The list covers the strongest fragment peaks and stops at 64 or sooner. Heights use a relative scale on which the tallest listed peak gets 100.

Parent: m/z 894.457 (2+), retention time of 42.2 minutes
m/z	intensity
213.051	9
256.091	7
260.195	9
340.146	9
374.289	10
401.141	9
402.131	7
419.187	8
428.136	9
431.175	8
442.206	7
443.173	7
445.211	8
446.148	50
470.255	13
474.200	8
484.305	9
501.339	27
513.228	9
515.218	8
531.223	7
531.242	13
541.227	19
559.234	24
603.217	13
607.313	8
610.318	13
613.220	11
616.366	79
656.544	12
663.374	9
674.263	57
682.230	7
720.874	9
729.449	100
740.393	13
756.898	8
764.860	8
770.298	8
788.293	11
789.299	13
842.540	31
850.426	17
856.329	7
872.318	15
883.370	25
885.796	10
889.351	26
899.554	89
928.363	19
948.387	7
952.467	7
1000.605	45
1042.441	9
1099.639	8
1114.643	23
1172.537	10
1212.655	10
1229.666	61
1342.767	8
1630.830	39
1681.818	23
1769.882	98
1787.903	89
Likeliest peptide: ASDGDLDNTGIIDQILK, probability 0.99
PTMs: none
Formula: C75H126N20O30
Theoretical neutral mass: 1786.8949 Da
Share of listed intensity explained: 66%
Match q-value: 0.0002
Precursor neutral mass: 1786.899 Da
Order taken from the database: A1-D5, Q14-I15, L16-K17
Annotation:
260.20	y2
501.34	y4
616.37	y5
729.45	y6
842.54	y7
899.55	y8
1000.61	y9
1114.64	y10
1229.67	y11
1342.77	y12
446.15	b5
559.23	b6
674.26	b7
788.29	b8
889.35	b9
1172.54	b12
484.31	y4-NH3
1212.66	y11-NH3
663.37	y12-NH3 2+
720.87	y13-NH3 2+
850.43	y16-NH3 2+
256.09	b3-H2O
428.14	b5-H2O
541.23	b6-H2O
770.30	b8-H2O
872.32	b9-NH3
928.36	b10-H2O
1042.44	b11-NH3
531.24	a6
1787.90	parent

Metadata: Sample organism: Nicotiana benthamiana. Sample details: material: leaf; treatment: TurboID-EYFP-p14 (bait); extract: streptavidin enrichment of biotinylated proteins; dose: 200 µM biotin; time: 40 h post-infiltration plus 6 h biotin; method: timsTOF Pro 2, DDA. The protease here was trypsin.